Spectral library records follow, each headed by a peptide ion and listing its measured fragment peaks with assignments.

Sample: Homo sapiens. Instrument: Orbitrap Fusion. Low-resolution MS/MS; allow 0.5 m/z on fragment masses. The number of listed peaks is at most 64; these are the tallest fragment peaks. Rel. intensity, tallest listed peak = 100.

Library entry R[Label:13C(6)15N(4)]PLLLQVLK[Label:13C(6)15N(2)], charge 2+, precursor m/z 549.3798
110.13 19
120.12 53
129.09 10
136.11 26
137.09 98 y1-H2O
147.10 9
155.08 73 y1
159.06 15
167.04 12
173.05 9
185.15 16
187.13 12
199.10 15
201.10 37
213.13 10
215.03 9
219.13 16
229.11 23
242.11 11
249.09 11
250.18 12 y2-H2O
265.09 11
268.19 52 y2
270.11 9
284.16 9
302.24 34 b5²⁺
310.48 9
366.37 36 b6²⁺
367.27 11 y3
369.17 12
401.17 15
402.13 10
416.06 11
463.59 9
490.34 34 b4
491.38 10 b4 iso1
513.22 10
540.37 13 precursor-H2O²⁺
575.49 10
583.38 9
585.30 8 b5-H2O
603.39 37 b5
604.38 14 b5 iso1
620.49 12
700.46 12
703.46 17 a6 or y6-H2O
713.38 8 b6-H2O
730.43 12
731.46 100 b6
732.44 50 b6 iso1
769.37 10
784.45 8
802.51 75
803.54 37
829.49 16
830.55 77 b7
831.55 43 b7 iso1
833.35 15
868.41 9
915.60 29 a8
916.62 21
943.56 29 b8
944.53 18 b8 iso1
961.57 10
Assignment confidence: almost certain, 99%

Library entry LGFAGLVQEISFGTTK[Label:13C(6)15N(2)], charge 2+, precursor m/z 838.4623
155.11 11 y1
171.10 18 b2
185.16 10
197.13 10
205.13 12
219.08 12
228.12 10
231.10 10
242.21 23
249.15 9
256.19 19 y2
258.13 11
273.13 22
276.18 28
299.19 15
318.20 43 b3
333.18 15
341.23 10
344.23 31
357.22 23 y3
361.20 21 a4
371.20 11 b4-H2O
386.25 13
389.23 18 b4
396.26 11 y4-H2O
401.24 19
412.28 9
414.26 39 y4
418.34 45
443.26 13
446.28 33 b5
447.19 10 b5 iso1
457.28 19
458.22 10
470.30 10
500.38 19
514.35 15
531.37 27 a6
545.36 9
557.33 9
559.36 22 b6
561.32 40 y5
630.39 15 a7 or y6-H2O
648.37 74 y6
649.38 12 y6 iso1
761.45 46 y7
762.40 13 y7 iso1
890.51 52 y8
891.52 17 y8 iso1
1000.52 22 y9-H2O
1001.52 46 y9-NH3
1002.50 21 y9-NH3 iso1
1018.56 79 y9
1019.52 29 y9 iso1
1099.60 9 y10-H2O
1116.69 10
1117.60 100 y10
1118.60 49 y10 iso1
1230.64 26 y11
1231.64 12 y11 iso1
1287.71 71 y12
1288.71 37 y12 iso1
1358.71 24 y13
1359.72 16 y13 iso1
Assignment confidence: almost certain, 99%